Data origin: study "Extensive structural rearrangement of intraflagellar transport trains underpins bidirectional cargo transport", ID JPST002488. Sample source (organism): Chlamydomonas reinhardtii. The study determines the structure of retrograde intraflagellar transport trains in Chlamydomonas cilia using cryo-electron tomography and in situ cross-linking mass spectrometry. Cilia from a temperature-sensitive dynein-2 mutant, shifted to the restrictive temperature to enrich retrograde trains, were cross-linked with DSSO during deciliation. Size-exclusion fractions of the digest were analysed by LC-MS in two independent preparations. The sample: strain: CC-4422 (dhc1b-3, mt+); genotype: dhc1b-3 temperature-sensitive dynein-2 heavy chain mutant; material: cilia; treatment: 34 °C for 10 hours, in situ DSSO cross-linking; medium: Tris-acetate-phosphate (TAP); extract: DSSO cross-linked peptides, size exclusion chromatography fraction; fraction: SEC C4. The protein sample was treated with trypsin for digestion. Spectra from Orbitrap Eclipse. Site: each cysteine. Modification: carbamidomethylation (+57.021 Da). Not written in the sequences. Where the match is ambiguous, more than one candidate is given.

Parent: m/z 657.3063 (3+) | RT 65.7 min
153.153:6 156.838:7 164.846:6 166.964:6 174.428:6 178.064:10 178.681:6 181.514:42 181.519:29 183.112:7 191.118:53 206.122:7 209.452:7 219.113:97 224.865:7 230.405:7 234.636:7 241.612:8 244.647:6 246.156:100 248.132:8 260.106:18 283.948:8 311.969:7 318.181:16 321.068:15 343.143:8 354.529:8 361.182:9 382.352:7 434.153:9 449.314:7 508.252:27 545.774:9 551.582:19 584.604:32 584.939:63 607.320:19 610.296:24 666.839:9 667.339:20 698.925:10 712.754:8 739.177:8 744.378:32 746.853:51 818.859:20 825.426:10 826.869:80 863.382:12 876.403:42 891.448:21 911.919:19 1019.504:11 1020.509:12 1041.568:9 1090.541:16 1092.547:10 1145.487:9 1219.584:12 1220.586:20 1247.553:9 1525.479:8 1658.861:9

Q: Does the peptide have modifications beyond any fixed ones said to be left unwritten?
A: No modifications to list.

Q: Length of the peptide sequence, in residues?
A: 16 residues in total.

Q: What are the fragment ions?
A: 246.156 = y2 | 219.113 = b2 | 826.869 = y13++ | 584.939 = y14+++ iso1 | 191.118 = a2 | 746.853 = y12++ | 876.403 = y14++ | 584.604 = y14+++ | 744.378 = y6 | 508.252 = y4 | 610.296 = y10++ | 891.448 = y7 | 551.582 = y13+++ | 607.320 = y5 | 911.919 = y15++ | 260.106 = int(VC) | 1090.541 = y9 | 318.181 = b3 | 321.068 = int(CC) | 1219.584 = y10 | 1020.509 = y8 iso1 | 1019.504 = y8 | 434.153 = int(CCL) | 545.774 = y9++ | 361.182 = y3 | 666.839 = y11++

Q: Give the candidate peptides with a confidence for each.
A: FAVCCLEAQFHVFDAR (confidence 99%)